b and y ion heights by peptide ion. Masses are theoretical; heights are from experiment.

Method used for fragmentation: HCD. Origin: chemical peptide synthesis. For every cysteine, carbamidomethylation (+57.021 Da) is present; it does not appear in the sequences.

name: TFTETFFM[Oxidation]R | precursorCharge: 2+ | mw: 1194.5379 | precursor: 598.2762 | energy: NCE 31
175.12[10] y1+,
249.12[56] b2+,
322.15[7] y2+,
350.17[8] b3+,
469.22[18] y3+,
479.21[5] b4+,
580.26[7] b5+,
616.29[24] y4+,
717.34[56] y5+,
846.38[31] y6+,
947.43[100] y7+,
1094.50[3] y8+

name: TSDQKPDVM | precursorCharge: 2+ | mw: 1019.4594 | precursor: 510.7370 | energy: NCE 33
150.06[100] y1+,
189.09[46] b2+,
249.13[18] y2+,
304.11[6] b3+,
386.68[10] b7++,
432.17[10] b4+,
461.21[52] y4+,
589.30[34] y5+,
717.36[19] y6+,
772.35[33] b7+,
832.39[32] y7+,
871.42[18] b8+,
919.42[14] y8+

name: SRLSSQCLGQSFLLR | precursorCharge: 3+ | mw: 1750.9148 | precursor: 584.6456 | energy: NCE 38
175.12[41] y1+,
244.14[8] b2+,
266.15[2] b5++,
288.20[17] y2+,
330.18[13] b6++,
357.22[6] b3+,
401.29[17] y3+,
410.19[13] b7++,
444.26[15] b4+,
531.29[23] b5+,
548.36[19] y4+,
635.39[61] y5+,
659.35[61] b6+,
763.45[24] y6+,
819.38[39] b7+,
820.47[100] y7+,
932.46[4] b8+,
933.55[17] y8+,
989.48[7] b9+,
1093.58[6] y9+